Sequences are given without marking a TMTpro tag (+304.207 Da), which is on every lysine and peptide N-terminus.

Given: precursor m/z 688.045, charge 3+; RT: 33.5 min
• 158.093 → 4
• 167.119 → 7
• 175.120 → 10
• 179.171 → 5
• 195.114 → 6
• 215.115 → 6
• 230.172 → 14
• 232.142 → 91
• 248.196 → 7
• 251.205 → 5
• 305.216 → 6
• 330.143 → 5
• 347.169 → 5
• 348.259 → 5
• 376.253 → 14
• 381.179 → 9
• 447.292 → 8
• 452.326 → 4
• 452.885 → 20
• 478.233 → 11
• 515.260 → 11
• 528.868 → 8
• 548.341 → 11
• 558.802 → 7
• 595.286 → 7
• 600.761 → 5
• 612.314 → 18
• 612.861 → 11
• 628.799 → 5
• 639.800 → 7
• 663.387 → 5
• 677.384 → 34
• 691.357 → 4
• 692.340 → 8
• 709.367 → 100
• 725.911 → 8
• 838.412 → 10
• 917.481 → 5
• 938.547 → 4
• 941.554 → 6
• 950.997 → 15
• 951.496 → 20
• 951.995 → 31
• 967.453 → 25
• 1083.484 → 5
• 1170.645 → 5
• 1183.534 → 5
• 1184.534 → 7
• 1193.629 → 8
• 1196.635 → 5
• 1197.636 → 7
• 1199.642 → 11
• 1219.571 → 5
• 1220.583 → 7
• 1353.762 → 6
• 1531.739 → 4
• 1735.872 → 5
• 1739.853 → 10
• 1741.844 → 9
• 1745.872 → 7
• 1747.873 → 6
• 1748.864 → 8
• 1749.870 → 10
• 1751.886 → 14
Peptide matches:
#1 AAKTDEEPPPADGR	99%
Modified residues: only the fixed ones; Elemental formula: C76[13C]14H146N20[15N]4O30; Calculated monoisotopic mass: 2061.0988 Da; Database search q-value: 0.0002
Assignments: 709.367 [y7] | 232.142 [y2] | 677.384 [b7^2] | 967.453 [y9] | 612.314 [y6] | 376.253 [b1] | 515.260 [y5] | 548.341 [b5^2] | 612.861 [b6^2] | 478.233 [internal PPPAD] | 175.120 [y1] | 838.412 [y8] | 381.179 [internal PPAD] | 725.911 [b8^2] | 692.340 [y7-NH3] | 447.292 [b2] | 167.119 [internal PP-CO] | 595.286 [y6-NH3] | 1184.534 [y11 isotope] | 305.216 [intact tag] | 215.115 [y2-NH3] | 195.114 [internal PP] | 1353.762 [b7] | 348.259 [a1] | 347.169 [y3] | 330.143 [y3-NH3] | 1183.534 [y11] | 158.093 [y1-NH3] | 691.357 [y7-H2O]

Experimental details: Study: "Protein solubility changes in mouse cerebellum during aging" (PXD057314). The biological source of the sample is Mus musculus. Conditions of this sample: run type: fraction series; material: cerebellum; fraction: 54. The peptides result from digestion with trypsin. Fragmentation: HCD; instrument: Orbitrap Exploris 480.